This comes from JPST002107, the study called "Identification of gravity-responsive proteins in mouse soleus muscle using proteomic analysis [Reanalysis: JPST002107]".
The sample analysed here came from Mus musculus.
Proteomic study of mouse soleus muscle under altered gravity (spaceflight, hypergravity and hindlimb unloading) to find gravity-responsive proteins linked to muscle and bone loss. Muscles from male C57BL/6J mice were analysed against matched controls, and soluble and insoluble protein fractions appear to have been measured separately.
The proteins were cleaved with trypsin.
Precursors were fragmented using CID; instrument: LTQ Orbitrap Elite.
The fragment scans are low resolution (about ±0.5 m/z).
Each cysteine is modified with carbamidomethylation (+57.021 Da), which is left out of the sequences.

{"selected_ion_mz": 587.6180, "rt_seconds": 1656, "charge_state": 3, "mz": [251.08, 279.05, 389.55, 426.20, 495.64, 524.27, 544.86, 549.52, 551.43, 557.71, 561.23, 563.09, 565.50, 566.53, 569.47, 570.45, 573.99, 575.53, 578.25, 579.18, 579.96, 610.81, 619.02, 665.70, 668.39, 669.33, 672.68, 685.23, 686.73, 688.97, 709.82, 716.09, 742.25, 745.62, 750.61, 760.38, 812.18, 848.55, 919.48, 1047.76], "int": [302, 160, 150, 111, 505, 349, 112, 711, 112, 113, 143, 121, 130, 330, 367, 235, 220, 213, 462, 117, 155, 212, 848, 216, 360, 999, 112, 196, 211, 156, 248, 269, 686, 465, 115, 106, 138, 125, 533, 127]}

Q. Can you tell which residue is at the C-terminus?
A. Arginine [R].

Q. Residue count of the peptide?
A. The peptide is 15 residues long.

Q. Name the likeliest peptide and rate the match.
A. DYFVSCPGRGHGRPR
Match confidence: 99%

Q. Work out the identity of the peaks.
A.
mz,ion
251.08,a2
279.05,b2
426.20,b3
495.64,y9++
549.52,y14+++
561.23,b10-H2O++
575.53,y10++
619.02,y11++
668.39,y12++
742.25,y13++
745.62,b13++

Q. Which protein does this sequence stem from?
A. Hemopexin (Hpx, Q91X72), residues 225 to 239; the same sequence is also encoded elsewhere (other genes: 1).

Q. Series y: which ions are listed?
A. y9, y10, y11, y12, y13 and y14.